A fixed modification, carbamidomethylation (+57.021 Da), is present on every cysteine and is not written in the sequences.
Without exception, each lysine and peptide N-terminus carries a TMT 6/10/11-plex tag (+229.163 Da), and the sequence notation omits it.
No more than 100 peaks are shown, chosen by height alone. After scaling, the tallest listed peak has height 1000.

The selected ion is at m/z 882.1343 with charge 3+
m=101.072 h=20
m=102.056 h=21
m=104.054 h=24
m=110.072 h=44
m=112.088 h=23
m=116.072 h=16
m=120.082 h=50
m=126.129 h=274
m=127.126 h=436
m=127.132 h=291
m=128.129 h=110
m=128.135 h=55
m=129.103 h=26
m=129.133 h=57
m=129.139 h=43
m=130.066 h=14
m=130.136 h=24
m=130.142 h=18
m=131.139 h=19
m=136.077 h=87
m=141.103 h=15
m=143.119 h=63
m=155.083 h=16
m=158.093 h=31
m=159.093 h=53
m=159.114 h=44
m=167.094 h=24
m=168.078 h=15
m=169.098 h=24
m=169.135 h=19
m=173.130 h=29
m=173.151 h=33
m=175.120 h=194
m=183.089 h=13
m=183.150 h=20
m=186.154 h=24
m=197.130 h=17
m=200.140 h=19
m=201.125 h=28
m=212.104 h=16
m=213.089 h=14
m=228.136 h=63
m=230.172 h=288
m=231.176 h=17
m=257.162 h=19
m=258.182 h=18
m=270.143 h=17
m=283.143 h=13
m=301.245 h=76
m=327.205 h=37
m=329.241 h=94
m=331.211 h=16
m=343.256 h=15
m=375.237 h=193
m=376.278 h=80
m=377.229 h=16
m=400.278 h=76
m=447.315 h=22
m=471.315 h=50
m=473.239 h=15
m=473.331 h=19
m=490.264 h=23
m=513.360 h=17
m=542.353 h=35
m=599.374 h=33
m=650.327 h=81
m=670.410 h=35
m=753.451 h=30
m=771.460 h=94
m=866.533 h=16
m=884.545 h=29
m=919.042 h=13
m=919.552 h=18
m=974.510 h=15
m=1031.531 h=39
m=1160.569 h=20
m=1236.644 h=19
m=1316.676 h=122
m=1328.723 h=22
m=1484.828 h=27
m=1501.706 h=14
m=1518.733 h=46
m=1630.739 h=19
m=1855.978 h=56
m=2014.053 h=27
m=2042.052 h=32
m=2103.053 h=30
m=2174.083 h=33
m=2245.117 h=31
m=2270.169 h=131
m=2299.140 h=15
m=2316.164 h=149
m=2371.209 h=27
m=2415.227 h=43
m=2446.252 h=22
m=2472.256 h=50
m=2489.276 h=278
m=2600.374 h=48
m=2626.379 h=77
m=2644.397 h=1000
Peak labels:
ion	m/z
y_1 +R	175.12
y_3 +TV	375.24
y_4 +D	490.26
y_8	974.51
y_9 +G	1031.53
y_10 +E	1160.57
y_11 +R	1316.68
y_13 +SD	1518.73
y_19	2103.05
y_20 +A	2174.08
y_21 +A	2245.12
y_22 +A	2316.16
b_1 +V	329.24
b_2 +A	400.28
b_3 +A	471.32
b_4 +A	542.35
b_5 +G	599.37
b_6 +A	670.41
b_7 +T	771.46
b_8 +L	884.55
b_12	1328.72
b_13 +R	1484.83
b_17	1855.98
b_18 +W	2042.05
b_20 +ID	2270.17
b_21 +T	2371.21
y_1-NH3	158.09
y_2-NH3	257.16
y_4-NH3	473.24
y_11-NH3++	650.33
y_13-NH3	1501.71
y_14-NH3	1630.74
y_22-NH3	2299.14
b_7-H2O	753.45
b_8-H2O	866.53
a_1	301.25
a_18	2014.05
prec	2644.40
int(TV-CO)	173.13
int(TV)	201.13
imm(Q)	101.07
imm(E)	102.06
imm(R-NH3)	112.09
imm(W)	159.09
intact tag	230.17
reporter ion	126.13
reporter ion	127.13
reporter ion	127.13
reporter ion	128.13
reporter ion	128.14
reporter ion	129.13
reporter ion	129.14
reporter ion	130.14
reporter ion	130.14
reporter ion	131.14
intact tag isotope	231.18
Plausible peptides: {"VAAAGATLIESDREGGQWIDTVR": "99%"}
Modified residues: only the fixed ones; Error: -0.3 ppm; Share of listed intensity explained: 76%; Cleavages seen: 19 of 22; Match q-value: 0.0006; Source protein: Thiamine monophosphate synthase (thiE, Q0KF30); Taxon: Cupriavidus necator

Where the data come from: Organism(s): Cupriavidus necator H16. Recorded for this sample: strain: H16; material: cells. Enzymatic digestion was performed using trypsin. Note that the instrument was Q Exactive. Charge deconvolution was applied to those fragments whose charge was readable.